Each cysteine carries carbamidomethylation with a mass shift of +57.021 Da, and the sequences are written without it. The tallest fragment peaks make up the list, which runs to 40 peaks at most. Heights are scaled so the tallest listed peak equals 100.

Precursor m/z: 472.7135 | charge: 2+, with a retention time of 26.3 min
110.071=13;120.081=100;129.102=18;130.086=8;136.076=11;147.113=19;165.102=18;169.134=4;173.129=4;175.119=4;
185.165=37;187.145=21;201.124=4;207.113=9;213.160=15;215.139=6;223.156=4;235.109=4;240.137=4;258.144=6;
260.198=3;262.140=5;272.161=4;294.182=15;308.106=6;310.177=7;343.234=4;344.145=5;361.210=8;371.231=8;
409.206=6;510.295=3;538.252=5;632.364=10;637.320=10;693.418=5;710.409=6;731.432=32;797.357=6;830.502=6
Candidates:
1. FCVEDFK, firm
Formula: C43H61N9O13S; Calculated monoisotopic mass: 943.4110 Da; Error: +1.6 ppm; Intensity explained: 43%; Cleavages seen: 6 of 6; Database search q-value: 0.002; Precursor neutral mass: 943.412 Da
Fragment matches: 120.081 is immonium F; 129.102 is y1-H2O; 130.086 is y1-NH3; 147.113 is y1; 294.182 is y2; 308.106 is b2; 344.145 is VED internal; 409.206 is y3; 538.252 is y4; 637.320 is y5; 797.357 is y6

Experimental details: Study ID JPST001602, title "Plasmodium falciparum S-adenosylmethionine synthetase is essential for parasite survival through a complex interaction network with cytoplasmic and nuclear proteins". Experimental condition: organism: Plasmodium falciparum; strain: NF54; extract: streptavidin pull-down of biotinylated proteins; method: nanoLC-MS/MS Orbitrap Exploris 480 DDA positive mode. Proteolysis was carried out with trypsin. The fragmentation method was HCD.